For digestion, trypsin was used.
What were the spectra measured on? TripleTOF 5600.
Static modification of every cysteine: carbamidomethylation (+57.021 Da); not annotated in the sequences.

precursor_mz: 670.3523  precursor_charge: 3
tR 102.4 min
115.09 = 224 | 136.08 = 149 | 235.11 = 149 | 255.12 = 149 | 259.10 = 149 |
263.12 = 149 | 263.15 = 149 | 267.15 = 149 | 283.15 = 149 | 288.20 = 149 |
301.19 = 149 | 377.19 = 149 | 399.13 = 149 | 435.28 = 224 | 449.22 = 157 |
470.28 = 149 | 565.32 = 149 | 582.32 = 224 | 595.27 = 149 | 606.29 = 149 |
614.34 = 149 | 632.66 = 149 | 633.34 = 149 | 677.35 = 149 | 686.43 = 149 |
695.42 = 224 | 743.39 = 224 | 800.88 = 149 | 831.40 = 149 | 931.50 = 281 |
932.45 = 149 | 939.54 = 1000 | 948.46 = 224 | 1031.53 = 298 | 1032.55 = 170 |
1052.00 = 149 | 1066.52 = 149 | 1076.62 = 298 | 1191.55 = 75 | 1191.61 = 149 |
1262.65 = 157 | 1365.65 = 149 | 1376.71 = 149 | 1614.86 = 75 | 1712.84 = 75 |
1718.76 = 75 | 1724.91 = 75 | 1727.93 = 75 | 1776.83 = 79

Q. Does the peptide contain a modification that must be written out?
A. The answer is no.

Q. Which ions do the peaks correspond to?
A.
* 939.54 = y7
* 1076.62 = y8
* 435.28 = y3
* 695.42 = y5
* 1262.65 = y10
* 288.20 = y2
* 470.28 = y7++
* 565.32 = y4-NH3
* 632.66 = y15+++
* 633.34 = b5
* 1191.61 = y9
* 1376.71 = y11

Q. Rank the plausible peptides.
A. IPQFFNADHPFLFFIR - 99%